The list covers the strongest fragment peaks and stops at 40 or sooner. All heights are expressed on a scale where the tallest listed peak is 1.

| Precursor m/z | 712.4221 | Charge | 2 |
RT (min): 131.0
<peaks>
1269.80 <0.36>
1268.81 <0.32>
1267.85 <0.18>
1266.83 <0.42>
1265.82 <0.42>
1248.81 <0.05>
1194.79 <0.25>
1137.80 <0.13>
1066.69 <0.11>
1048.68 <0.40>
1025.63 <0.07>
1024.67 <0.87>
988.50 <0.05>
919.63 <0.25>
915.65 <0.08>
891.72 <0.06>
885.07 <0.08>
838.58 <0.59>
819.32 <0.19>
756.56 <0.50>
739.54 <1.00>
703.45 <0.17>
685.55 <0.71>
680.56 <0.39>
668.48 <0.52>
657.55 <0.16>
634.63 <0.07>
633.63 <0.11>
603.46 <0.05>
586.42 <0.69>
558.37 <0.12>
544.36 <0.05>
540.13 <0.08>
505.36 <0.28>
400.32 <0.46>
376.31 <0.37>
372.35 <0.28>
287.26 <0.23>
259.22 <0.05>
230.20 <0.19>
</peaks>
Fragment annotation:
739.54,y4
1024.67,y6
685.55,b4
586.42,b3
838.58,y5
668.48,y3
756.56,b5
400.32,b2
1048.68,b7
376.31,y1
505.36,y2
372.35,a2
919.63,b6
287.26,b1
703.45,parent-H2O²⁺
657.55,a4
1137.80,y7
558.37,a3
1025.63,y6+i
891.72,a6
259.22,a1
Peptide candidates:
* (+229.16)-GIWVAYEK(+229.16) [secure]
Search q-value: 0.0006
Observed mass: 1422.830 Da
Order not fixed by the main ion series: none

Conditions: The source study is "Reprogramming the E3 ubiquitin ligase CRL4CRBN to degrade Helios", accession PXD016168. The sample derives from Homo sapiens. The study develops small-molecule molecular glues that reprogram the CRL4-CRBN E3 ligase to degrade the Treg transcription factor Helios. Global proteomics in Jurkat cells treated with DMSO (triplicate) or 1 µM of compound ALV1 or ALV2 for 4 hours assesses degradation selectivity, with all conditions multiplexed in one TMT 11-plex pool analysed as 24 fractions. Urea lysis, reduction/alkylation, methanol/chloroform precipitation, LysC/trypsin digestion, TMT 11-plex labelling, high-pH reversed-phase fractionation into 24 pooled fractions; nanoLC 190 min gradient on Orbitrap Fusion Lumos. Conditions of this sample: run type: fraction series; strain: Jurkat; material: cells; health: T-cell acute lymphoblastic leukemia cell line; time: 4 hours; tmt channels: vehicle (DMSO) x3, ALV1 1 µM, ALV2 1 µM; fraction: 20. Protease: trypsin. Mass spectrometer: Orbitrap Fusion Lumos. Fragmentation method: CID. Fragment tolerance: 0.5 m/z.